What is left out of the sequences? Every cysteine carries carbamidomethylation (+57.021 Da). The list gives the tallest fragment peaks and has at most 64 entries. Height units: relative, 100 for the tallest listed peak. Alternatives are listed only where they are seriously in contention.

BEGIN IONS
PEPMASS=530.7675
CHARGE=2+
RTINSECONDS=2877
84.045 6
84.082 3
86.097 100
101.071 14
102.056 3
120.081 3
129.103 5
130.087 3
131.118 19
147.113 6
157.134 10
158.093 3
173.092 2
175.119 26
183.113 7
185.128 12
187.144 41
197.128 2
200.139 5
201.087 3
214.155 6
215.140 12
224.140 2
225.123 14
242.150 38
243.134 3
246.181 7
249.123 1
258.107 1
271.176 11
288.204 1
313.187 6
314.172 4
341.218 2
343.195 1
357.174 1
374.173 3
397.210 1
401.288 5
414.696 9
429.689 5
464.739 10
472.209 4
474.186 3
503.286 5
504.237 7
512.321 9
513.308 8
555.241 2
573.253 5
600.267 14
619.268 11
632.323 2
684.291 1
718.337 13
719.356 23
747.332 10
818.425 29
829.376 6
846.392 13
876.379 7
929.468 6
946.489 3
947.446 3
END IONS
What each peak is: 175.119 [y1 +R], 504.237 [y4 +EAE], 619.268 [y5 +D], 718.337 [y6 +V], 846.392 [y7 +Q], 215.140 [b2 +TL], 343.195 [b3 +Q], 158.093 [y1-NH3], 829.376 [y7-NH3], 414.696 [y7-H2O²⁺], 197.128 [b2-H2O], 187.144 [a2], 173.092 [int EA-CO], 201.087 [int EA], 84.045 [imm. E-H2O], 86.097 [imm. L/I], 101.071 [imm. Q], 102.056 [imm. E]
ID: TLQVDEAER
Estimated probability: 99%
Formula: C43H73N13O18 | Precursor mass error: +0.7 ppm | Bond coverage: 5 of 8 | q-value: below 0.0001 | Protein match: Pyochelin synthetase PchE (pchE, G3XCV2) | Position in protein: 186-194 | Observed mass: 1059.520 Da | Residues whose order the peaks leave open: T1-L2, E6-E8
Likely also present: IQVSEQEVK/2 at m/z 530.29, with 147.113 [y1], 242.150 [b2], 246.181 [y2], 341.218 [b3], 503.286 [y4], 632.323 [y5], 719.356 [y6], 818.425 [y7], 946.489 [y8]

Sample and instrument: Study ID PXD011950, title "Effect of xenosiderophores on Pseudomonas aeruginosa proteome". The analysed material came from Pseudomonas aeruginosa PAO1. The protein sample was treated with trypsin for digestion. Acquisition instrument: Q Exactive.